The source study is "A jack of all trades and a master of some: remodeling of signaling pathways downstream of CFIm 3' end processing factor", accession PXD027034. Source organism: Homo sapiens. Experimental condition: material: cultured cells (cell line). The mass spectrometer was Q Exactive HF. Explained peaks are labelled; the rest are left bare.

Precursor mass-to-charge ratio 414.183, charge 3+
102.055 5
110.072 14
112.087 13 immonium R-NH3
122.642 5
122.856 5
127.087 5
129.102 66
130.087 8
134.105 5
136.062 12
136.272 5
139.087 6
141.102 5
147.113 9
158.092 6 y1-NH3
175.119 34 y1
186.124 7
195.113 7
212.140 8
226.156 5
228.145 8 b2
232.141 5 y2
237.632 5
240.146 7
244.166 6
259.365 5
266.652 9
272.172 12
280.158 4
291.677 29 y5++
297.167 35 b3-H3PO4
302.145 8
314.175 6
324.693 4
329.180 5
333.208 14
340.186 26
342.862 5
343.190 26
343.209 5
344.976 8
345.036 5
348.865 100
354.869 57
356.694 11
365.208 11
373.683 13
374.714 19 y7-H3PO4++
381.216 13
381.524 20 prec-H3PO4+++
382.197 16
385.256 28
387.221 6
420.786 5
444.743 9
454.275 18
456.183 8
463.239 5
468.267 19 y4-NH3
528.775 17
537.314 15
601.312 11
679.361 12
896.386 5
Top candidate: RAS(ph)PS(ph)PPRGR
Confidence: very strong
Modified residues: phosphorylation on S3 and phosphorylation on S5 | Molecular formula: C44H79N19O19P2 | Monoisotopic mass: 1239.5275 Da | Intensity explained: 21% | Taxon: Homo sapiens | Stretches of unproven order: R1-A2, S3-S5, P6-R8